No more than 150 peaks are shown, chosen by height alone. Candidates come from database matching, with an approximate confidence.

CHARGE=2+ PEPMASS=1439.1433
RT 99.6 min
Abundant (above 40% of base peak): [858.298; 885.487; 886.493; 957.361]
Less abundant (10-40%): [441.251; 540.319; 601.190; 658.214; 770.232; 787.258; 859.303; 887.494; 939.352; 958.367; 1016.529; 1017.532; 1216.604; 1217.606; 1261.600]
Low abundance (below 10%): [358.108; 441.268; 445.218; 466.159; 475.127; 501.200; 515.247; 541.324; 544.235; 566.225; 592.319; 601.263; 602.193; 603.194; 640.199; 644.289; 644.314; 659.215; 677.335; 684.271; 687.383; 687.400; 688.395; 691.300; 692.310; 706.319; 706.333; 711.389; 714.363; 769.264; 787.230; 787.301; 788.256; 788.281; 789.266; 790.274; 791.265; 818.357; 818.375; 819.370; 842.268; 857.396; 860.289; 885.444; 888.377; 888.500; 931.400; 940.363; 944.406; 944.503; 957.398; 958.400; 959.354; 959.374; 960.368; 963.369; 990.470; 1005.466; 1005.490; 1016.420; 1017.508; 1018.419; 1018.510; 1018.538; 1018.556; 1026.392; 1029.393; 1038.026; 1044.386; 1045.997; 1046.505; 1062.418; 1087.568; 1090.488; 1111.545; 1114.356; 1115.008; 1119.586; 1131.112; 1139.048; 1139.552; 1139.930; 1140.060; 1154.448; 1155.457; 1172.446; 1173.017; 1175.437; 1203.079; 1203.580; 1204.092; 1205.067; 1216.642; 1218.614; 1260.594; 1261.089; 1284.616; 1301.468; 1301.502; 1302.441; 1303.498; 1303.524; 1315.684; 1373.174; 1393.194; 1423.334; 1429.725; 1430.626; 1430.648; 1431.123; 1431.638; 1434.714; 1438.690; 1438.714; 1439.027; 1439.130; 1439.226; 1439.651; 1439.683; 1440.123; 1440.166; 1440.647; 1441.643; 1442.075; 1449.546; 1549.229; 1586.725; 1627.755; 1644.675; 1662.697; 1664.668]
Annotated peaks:
- 358.108: b3
- 441.251: y3
- 540.319: y4
- 601.190: b5
- 602.193: b5 13C
- 640.199: b6-H2O
- 658.214: b6
- 659.215: b6 13C
- 687.383: y5
- 770.232: b7-NH3
- 787.258: b7
- 788.256: b7 13C
- 789.266: b7 13C2
- 858.298: b8
- 859.303: b8 13C
- 885.487: y7
- 886.493: y7 13C
- 887.494: y7 13C2
- 888.500: y7 13C3
- 939.352: b9-H2O
- 940.363: b9-H2O 13C
- 957.361: b9
- 958.367: b9 13C
- 959.374: b9 13C2
- 1016.529: y8
- 1017.532: y8 13C
- 1018.538: y8 13C2
- 1026.392: b10-H2O
- 1044.386: b10
- 1087.568: y9
- 1139.048: y20²⁺
- 1139.552: y20²⁺ 13C
- 1140.060: y20²⁺ 13C2
- 1154.448: b11-H2O
- 1155.457: b11-H2O 13C
- 1172.446: b11
- 1203.079: y21²⁺
- 1203.580: y21²⁺ 13C
- 1204.092: y21²⁺ 13C2
- 1216.604: y10
- 1217.606: y10 13C
- 1218.614: y10 13C2
- 1260.594: y22²⁺
- 1261.089: y22²⁺ 13C
- 1261.600: y22²⁺ 13C2
- 1301.502: b12
- 1315.684: y11
- 1429.725: y12
- 1430.626: parent-NH3²⁺
- 1431.123: parent-NH3²⁺ 13C
Call: C(pyrocam)DVDQGEAVSQEFNVEAMPTFVFFK, 0.70 or anything else, 0.30

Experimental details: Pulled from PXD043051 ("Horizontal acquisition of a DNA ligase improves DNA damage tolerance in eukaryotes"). Sample source (organism): Adineta vaga. The sample: material: whole animal soluble protein extract. Digestion: trypsin. Note that the instrument was timsTOF Pro.